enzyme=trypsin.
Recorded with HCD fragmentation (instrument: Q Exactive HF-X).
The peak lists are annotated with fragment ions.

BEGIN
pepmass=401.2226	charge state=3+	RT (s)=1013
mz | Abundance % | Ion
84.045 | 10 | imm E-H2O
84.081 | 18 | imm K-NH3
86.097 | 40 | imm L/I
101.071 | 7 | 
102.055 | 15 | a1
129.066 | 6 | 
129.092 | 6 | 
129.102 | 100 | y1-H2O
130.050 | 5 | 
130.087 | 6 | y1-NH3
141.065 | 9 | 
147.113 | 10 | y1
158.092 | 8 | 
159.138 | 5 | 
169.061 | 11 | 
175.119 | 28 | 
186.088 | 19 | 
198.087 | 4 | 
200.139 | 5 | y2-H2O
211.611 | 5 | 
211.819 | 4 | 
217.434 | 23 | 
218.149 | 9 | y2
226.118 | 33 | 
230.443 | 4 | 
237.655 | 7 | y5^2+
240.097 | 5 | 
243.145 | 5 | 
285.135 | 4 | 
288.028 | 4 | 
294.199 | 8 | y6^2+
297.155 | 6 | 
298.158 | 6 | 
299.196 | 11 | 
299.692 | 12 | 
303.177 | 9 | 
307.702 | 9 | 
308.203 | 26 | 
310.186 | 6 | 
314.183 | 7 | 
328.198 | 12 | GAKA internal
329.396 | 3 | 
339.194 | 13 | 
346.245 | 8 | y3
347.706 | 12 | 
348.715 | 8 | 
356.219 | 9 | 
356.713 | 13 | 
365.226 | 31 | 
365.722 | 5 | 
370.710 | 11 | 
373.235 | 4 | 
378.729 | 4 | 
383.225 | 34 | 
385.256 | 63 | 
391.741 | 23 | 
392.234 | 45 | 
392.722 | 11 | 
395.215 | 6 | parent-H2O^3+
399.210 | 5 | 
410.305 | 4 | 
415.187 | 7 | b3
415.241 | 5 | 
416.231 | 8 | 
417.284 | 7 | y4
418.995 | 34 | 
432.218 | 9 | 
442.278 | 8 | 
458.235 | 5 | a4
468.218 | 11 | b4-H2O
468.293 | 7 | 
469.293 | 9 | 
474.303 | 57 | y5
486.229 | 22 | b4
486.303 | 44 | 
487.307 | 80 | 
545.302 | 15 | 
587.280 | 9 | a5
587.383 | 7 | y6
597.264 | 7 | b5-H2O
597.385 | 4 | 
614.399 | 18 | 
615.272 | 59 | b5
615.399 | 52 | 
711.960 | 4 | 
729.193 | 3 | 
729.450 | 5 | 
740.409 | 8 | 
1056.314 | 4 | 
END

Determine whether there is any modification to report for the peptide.
No reportable modification.

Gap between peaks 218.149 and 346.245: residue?
A residue mass of 128.095, that of lysine (K), matches the observed gap of 128.096.

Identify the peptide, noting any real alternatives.
EREAELGAKAK (near certain, 99%)
Likely interfering peptide: ANKTPIR [z=2] - 175.119 [y1], 186.088 [b2], 314.183 [b3], 385.256 [y3], 486.303 [y4], 614.399 [y5]